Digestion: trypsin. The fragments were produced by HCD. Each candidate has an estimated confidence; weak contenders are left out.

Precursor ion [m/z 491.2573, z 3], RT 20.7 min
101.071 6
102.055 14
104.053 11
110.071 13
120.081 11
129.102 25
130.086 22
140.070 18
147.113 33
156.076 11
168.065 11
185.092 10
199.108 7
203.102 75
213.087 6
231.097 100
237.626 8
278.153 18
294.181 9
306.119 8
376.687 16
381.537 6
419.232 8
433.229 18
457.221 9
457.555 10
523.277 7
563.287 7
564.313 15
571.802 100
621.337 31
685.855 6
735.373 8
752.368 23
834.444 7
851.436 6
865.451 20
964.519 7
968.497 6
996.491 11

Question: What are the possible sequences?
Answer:
1. TEVPGPRSQELMK - 99%

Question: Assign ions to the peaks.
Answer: 147.113 is y1; 278.153 is y2; 735.373 is y6; 523.277 is y9^2; 571.802 is y10^2; 381.537 is y10^3; 621.337 is y11^2; 685.855 is y12^2; 231.097 is b2; 129.102 is y1-H2O; 130.086 is y1-NH3; 213.087 is b2-H2O; 563.287 is b6-H2O; 203.102 is a2; 101.071 is immonium Q; 102.055 is immonium E; 104.053 is immonium M